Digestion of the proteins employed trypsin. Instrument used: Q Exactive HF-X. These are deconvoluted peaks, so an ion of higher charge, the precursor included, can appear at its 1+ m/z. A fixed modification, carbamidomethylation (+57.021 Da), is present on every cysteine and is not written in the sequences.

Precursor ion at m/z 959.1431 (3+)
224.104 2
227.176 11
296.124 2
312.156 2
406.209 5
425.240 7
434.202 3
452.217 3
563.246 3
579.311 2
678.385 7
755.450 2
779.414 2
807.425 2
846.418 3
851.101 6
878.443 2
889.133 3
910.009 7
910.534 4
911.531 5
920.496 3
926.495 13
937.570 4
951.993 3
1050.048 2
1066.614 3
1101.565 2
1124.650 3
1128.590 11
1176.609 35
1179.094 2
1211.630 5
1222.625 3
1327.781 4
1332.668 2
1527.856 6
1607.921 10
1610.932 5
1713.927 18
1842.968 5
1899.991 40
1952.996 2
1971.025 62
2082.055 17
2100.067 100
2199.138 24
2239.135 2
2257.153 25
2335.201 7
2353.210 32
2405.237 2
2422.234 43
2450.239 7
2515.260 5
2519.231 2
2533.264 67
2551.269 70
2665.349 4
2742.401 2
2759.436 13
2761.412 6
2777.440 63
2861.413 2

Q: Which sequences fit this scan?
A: LLES(+79.97)PGVEAGEGEAEK(+4.03)EEAGAQGR(+6.02)PLR(+6.02) (prob. 99%)

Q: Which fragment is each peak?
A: 2100.067 y(20), 2551.269 y(25)-H3PO4, 1971.025 y(19), 2422.234 y(24)-H3PO4, 1899.991 y(18), 2353.210 y(23), 2199.138 y(21), 1713.927 y(16), 2082.055 y(20)-H2O, 926.495 prec-H3PO4+++, 227.176 b(2), 1128.590 y(22)++, 2335.201 y(23)-H2O, 425.240 b(4)-H3PO4, 678.385 b(7)-H3PO4, 1527.856 y(14), 1211.630 y(24)-H3PO4++, 1842.968 y(17), 1327.781 y(12), 937.570 y(9), 1066.614 y(10), 807.425 b(8)-H3PO4, 2239.135 y(22)-NH3, 579.311 b(6)-H3PO4

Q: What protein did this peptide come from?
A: Phostensin (PPP1R18, Q6NYC8), residues 365 to 391.

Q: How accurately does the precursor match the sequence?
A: The computed m/z is 959.1440; the error is therefore -0.9 ppm.

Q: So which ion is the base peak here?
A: Identity of m/z 2100.067: y(20) - the last 20 residues (EAGEGEAEKEEAGAQGRPLR), charge 1+.

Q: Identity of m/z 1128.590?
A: m/z: 1128.590 | Ion: y(22)++ | Description: the last 22 residues (GVEAGEGEAEKEEAGAQGRPLR), charge 2+